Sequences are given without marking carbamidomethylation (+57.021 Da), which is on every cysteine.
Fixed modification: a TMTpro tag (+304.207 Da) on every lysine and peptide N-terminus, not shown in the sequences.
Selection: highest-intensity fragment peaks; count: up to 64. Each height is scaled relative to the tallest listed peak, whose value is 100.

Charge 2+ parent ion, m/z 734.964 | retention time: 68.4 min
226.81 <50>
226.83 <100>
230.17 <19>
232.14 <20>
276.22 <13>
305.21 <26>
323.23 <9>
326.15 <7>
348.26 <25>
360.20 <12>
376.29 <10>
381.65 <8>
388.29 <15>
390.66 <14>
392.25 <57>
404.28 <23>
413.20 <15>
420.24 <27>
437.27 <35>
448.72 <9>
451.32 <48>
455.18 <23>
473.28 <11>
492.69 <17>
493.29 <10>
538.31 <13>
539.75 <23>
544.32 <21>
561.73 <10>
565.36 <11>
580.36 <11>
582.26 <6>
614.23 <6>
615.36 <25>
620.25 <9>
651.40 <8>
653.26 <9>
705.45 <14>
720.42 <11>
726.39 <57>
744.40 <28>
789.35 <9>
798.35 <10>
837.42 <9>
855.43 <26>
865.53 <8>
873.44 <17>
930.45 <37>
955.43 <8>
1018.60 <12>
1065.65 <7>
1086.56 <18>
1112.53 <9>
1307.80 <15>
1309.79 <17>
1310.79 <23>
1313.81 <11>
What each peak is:
451.32	y1
305.21	intact tag
404.28	b1
705.45	b4
1018.60	b7
580.36	y2
376.29	a1
865.53	y5
651.40	y3
1065.65	y7
Call: VSLTLAEK
Match confidence: probable
Mods: only the fixed ones
Calculated monoisotopic mass: 1467.9158 Da
Bonds covered: 6 of 7
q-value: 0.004
From protein: Uncharacterized protein (Bd1937, Q6MLR9)

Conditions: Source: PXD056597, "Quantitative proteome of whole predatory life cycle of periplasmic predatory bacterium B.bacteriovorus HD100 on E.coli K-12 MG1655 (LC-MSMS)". The specimen is from Bdellovibrio bacteriovorus HD100. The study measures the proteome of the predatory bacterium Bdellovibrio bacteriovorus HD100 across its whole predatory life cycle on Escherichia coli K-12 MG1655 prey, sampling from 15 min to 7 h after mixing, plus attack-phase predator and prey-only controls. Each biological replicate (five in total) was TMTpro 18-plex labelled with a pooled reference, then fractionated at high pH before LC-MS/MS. Sample details: strain: HD100 and K-12 MG1655; material: cell pellet; genotype: wild type; medium: Ca/HEPES buffer. Proteolysis: trypsin. Mass spectrometer: Orbitrap Fusion Lumos.